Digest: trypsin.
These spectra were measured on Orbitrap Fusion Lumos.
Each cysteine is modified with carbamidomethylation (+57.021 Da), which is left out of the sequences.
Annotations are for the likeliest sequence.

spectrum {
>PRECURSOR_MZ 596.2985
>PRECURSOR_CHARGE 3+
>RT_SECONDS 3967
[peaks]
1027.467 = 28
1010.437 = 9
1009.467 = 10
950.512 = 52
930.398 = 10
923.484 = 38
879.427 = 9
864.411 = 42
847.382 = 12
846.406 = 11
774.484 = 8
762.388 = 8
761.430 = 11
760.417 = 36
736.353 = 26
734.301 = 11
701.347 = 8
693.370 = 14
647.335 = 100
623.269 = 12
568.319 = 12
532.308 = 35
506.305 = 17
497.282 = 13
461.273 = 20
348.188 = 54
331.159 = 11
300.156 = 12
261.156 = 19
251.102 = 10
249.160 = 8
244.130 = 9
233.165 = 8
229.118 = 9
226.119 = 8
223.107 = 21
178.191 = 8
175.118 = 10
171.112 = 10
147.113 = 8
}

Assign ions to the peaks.
y1	147.113
y2	261.156
y3	348.188
y4	461.273
y5	532.308
y6	647.335
y7	760.417
y8	923.484
b2	251.102
b5	623.269
b6	736.353
b7	864.411
b8	1027.467
y2-NH3	244.130
y3-NH3	331.159
b7-H2O	846.406
b7-NH3	847.382
b8-H2O	1009.467
b8-NH3	1010.437
a2	223.107
internal ID	229.118
internal IDA	300.156

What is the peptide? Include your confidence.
{"YSDKELQYIDAISNK": 0.99}

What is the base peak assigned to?
The identity of the m/z 647.335 peak is y6: the last 6 residues (DAISNK), charge 1+.

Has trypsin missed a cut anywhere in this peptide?
1 skipped, after K4.